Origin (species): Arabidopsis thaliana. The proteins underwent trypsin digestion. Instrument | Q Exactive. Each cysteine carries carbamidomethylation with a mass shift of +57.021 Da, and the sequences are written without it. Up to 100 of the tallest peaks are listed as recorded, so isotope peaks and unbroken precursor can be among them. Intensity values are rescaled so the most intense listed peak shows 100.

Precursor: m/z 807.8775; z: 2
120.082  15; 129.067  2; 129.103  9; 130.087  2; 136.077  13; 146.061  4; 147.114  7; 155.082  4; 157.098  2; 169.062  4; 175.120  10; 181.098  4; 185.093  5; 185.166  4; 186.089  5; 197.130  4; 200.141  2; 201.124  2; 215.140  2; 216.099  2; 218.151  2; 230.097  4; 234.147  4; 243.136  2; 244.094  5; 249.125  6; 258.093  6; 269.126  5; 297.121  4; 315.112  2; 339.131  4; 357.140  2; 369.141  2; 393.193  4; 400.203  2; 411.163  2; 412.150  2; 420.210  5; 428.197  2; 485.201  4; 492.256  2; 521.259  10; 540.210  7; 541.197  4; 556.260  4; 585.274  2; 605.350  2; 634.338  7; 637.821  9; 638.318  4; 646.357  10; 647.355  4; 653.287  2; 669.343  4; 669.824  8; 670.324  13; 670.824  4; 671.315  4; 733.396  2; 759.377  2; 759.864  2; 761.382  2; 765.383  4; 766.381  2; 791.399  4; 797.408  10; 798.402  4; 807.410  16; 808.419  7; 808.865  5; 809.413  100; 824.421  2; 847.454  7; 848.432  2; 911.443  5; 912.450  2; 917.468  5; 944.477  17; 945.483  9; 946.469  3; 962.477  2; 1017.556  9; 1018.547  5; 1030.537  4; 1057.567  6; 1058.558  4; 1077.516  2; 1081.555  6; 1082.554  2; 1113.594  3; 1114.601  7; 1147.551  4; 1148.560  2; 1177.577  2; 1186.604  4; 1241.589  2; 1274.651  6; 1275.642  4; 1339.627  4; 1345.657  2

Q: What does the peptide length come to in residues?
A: It contains 13 residues.

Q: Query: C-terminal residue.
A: Arginine (R)

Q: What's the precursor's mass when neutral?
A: 1613.740 Da, the result of (m/z minus 1.00728) times 2.

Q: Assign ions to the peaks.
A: 175.120: y1, 393.193: y3, 556.260: y4, 669.343: y5, 797.408: y6, 911.443: y7, 1081.555: y9, 1241.589: y10, 669.824: y11²⁺, 605.350: y5-CH4SO, 847.454: y7-CH4SO, 1017.556: y9-CH4SO, 637.821: y11-CH4SO²⁺, 249.125: a2, 315.112: int(PCG), 428.197: int(PCGL), 120.082: F immonium, 136.077: Y immonium, 638.318: y11-CH4SO²⁺ iso1, 670.324: y11²⁺ iso1, 670.824: y11²⁺ iso2, 912.450: y7 iso1, 1082.554: y9 iso1

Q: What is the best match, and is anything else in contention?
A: {"FEPCGLNQLYAM(ox)R": "very high"}

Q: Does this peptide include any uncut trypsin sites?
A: None were missed.

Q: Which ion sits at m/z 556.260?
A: The peak at m/z 556.260 comes from y4, that is, the last 4 residues (YAMR), charge 1+.